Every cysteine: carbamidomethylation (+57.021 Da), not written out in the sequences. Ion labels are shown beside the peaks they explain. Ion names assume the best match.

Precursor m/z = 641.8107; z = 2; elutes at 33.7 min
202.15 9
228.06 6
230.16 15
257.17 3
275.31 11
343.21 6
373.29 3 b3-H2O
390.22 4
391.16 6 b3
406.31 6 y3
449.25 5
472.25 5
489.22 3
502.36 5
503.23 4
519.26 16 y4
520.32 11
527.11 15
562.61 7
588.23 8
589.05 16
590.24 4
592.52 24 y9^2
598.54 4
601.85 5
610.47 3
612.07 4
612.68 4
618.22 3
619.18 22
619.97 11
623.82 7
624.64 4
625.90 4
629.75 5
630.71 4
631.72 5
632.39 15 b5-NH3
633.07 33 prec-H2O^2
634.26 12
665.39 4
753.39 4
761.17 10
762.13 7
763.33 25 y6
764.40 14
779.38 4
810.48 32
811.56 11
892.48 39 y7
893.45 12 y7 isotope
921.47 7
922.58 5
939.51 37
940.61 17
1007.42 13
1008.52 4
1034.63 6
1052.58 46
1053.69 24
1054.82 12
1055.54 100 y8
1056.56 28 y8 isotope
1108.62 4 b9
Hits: {"VKYEEDICAR": "almost certain"}
Mods: only the fixed ones | Calculated mass: 1281.6023 Da | Matched intensity: 39% | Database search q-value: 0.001 | Species: Saccharomyces cerevisiae | Observed mass: 1281.607 Da | Order not fixed by the main ion series: E5-D6, C8-A9

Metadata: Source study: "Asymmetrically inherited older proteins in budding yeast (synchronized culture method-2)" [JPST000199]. The sample originates from Saccharomyces cerevisiae. Conditions of this sample: run type: fraction series; material: mother cells; time: one synchronized cell cycle from virgin G1 cells; fraction: 5. For digestion, trypsin was used. The instrument in this experiment was LTQ Orbitrap. Fragment m/z values are accurate only to about 0.5.